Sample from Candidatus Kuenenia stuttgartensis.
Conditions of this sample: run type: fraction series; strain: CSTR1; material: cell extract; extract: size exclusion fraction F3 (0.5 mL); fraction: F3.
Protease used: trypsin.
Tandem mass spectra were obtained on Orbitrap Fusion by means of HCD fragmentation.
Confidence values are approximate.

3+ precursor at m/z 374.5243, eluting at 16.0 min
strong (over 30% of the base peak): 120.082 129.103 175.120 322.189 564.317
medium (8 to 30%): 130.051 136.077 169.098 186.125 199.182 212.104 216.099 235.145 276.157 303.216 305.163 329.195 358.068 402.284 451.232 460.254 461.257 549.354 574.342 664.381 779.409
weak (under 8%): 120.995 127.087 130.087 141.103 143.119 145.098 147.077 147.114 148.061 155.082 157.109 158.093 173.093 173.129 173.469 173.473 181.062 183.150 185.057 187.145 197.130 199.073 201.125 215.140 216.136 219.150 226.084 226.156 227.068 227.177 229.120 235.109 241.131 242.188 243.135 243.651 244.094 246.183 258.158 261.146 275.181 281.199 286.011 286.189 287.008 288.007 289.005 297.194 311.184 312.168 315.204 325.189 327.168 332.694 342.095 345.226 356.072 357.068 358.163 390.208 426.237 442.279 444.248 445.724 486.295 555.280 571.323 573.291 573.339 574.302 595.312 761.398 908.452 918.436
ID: VNEDDFVKR
Estimated confidence: secure, 99%
Mods: none
Formula: C48H76N14O17
Precursor mass error: -0.2 ppm
Intensity explained: 25%
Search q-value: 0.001
Source protein: Glutamate synthase (NADPH) large chain (KsCSTR_24380, Q1Q3W5)
Protein positions: 279-287
Order not fixed by the main ion series: V1-N2
Annotation:
- y1, 175.120
- y2, 303.216
- y3, 402.284
- y4, 549.354
- y4 2+, 275.181
- y5, 664.381
- y5 2+, 332.694
- y6, 779.409
- y6 2+, 390.208
- y7, 908.452
- y1-H2O, 157.109
- y1-NH3, 158.093
- y2-NH3, 286.189
- y6-H2O, 761.398
- y7-H2O 2+, 445.724
- a2, 186.125
- immonium F, 120.082